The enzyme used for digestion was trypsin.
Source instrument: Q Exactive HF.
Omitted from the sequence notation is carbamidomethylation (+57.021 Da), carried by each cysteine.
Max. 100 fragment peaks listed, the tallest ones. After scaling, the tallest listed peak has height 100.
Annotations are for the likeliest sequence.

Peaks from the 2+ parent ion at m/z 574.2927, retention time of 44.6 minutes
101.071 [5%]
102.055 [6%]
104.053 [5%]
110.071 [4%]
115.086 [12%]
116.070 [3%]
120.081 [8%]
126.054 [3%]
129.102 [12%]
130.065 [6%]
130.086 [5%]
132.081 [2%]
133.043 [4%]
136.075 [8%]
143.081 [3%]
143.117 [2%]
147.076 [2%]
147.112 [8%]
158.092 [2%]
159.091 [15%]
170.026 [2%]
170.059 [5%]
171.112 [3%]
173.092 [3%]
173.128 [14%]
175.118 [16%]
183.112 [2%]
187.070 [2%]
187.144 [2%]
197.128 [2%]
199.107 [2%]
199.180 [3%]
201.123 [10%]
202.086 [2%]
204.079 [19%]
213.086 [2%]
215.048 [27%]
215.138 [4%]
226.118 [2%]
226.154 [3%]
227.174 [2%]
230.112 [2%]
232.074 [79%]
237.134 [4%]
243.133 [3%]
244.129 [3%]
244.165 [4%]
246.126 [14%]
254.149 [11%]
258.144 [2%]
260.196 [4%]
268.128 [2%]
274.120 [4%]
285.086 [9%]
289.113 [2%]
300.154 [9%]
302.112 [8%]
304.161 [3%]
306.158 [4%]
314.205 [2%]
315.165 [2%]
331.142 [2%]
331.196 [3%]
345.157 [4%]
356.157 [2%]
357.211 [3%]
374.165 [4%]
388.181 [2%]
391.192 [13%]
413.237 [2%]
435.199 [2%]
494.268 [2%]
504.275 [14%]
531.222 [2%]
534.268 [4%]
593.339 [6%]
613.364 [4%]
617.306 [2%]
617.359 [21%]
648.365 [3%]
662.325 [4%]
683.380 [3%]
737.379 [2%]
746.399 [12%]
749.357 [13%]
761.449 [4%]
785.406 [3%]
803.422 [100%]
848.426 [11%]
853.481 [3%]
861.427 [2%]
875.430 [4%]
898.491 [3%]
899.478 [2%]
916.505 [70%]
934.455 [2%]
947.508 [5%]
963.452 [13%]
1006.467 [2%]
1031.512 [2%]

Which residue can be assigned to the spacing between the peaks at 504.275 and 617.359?
The residue mass of leucine or isoleucine (L/I) is 113.084, which matches the gap of 113.084.

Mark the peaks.
175.118,y1+
304.161,y2+
391.192,y3+
504.275,y4+
617.359,y5+
746.399,y6+
803.422,y7+
916.505,y8+
232.074,b2+
345.157,b3+
531.222,b5+
158.092,y1-NH3+
374.165,y3-NH3+
785.406,y7-H2O+
898.491,y8-H2O+
899.478,y8-NH3+
204.079,a2+
143.117,IG-CO internal
171.112,IG internal
173.128,LS-CO internal
183.112,LS-H2O internal
187.070,GE internal
199.180,LL-CO internal
201.123,LS internal
215.138,EL-CO internal
227.174,LL internal
243.133,EL internal
246.126,CI-CO internal
274.120,CI internal
300.154,IGE internal
314.205,LLS internal
331.142,CIG internal
413.237,IGEL internal
102.055,immonium E
133.043,immonium C(cam)

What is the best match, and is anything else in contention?
ACIGELLSER, probability 99%

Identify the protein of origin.
Triosephosphate isomerase (LOC116304410, A0A6P8IS64, Actinia tenebrosa), residues 124 to 133.